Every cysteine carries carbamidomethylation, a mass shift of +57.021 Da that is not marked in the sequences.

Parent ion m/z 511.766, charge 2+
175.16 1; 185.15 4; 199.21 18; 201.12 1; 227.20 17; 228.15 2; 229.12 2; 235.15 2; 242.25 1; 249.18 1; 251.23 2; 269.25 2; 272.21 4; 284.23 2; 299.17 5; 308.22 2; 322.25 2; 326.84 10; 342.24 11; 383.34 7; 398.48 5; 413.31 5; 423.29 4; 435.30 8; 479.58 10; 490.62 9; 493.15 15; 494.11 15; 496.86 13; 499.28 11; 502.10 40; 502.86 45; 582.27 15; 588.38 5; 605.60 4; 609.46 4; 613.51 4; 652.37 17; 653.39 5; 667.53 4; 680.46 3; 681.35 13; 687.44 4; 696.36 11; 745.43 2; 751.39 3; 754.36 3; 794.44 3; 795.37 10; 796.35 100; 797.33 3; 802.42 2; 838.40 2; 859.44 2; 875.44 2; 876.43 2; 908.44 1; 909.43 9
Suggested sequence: ILDVM[Oxidation]YSR[Label:13C(6)15N(4)] 0.99
Monoisotopic mass: 1021.5142 Da; Intensity explained: 52%; Bonds covered: 7 of 7; Source protein: DNA-dependent protein kinase catalytic subunit (PRKDC, P78527); Taxon: Homo sapiens
Identified fragments: {"y1": 185.15, "a2": 199.21, "b2": 227.20, "y2": 272.21, "b3": 342.24, "a4": 413.31, "b4-H2O": 423.29, "y3": 435.30, "precursor-H2O(2+)": 502.86, "y4": 582.27, "b5": 588.38, "y5": 681.35, "b6": 751.39, "y6": 796.35, "y6 isotope": 797.33, "b7": 838.40, "y7": 909.43}

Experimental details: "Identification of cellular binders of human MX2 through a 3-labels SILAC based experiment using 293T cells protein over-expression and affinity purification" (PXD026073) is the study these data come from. The biological source of the sample is Homo sapiens. The sample: strain: 293T; material: cell lysate; extract: streptavidin affinity purification. Enzyme used for proteolysis: trypsin. For these measurements the instrument was LTQ Orbitrap Velos. Low-resolution MS/MS; allow 0.5 m/z on fragment masses.